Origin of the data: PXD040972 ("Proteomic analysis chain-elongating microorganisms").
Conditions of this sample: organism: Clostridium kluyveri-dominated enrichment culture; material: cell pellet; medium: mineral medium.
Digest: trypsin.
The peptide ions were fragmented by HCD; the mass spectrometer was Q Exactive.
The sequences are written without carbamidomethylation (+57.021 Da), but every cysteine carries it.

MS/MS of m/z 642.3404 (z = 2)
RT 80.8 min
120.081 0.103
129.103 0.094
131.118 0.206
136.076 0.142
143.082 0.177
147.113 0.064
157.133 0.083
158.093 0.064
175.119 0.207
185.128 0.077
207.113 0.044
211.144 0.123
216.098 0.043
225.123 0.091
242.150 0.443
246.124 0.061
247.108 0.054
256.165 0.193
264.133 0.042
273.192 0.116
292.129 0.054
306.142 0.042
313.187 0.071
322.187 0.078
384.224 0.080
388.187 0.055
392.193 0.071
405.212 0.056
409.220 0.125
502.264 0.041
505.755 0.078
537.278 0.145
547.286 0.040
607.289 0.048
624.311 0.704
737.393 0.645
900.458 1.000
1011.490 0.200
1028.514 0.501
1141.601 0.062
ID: AALQYLSQSFR - 99%
Modifications: none
Chemical formula: C58H90N16O17
Calculated monoisotopic mass: 1282.6670 Da
Matched intensity: 84%
Backbone bonds with an ion: 9 of 10
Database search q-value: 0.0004
Residues the ladder does not order: none
Explained peaks:
120.081 0.103 [imm(F)]
129.103 0.094 [unassigned]
131.118 0.206 [unassigned]
136.076 0.142 [imm(Y)]
143.082 0.177 [b2]
147.113 0.064 [unassigned]
157.133 0.083 [internal AL-CO]
158.093 0.064 [y1-NH3]
175.119 0.207 [y1]
185.128 0.077 [internal AL]
207.113 0.044 [unassigned]
211.144 0.123 [unassigned]
216.098 0.043 [internal SQ]
225.123 0.091 [unassigned]
242.150 0.443 [internal LQ]
246.124 0.061 [unassigned]
247.108 0.054 [unassigned]
256.165 0.193 [b3]
264.133 0.042 [internal QY-CO]
273.192 0.116 [unassigned]
292.129 0.054 [internal QY]
306.142 0.042 [unassigned]
313.187 0.071 [internal ALQ]
322.187 0.078 [y2]
384.224 0.080 [b4]
388.187 0.055 [unassigned]
392.193 0.071 [y3-NH3]
405.212 0.056 [internal LQY]
409.220 0.125 [y3]
502.264 0.041 [unassigned]
505.755 0.078 [y8-H2O^2+]
537.278 0.145 [y4]
547.286 0.040 [b5]
607.289 0.048 [unassigned]
624.311 0.704 [y5]
737.393 0.645 [y6]
900.458 1.000 [y7]
1011.490 0.200 [y8-NH3]
1028.514 0.501 [y8]
1141.601 0.062 [y9]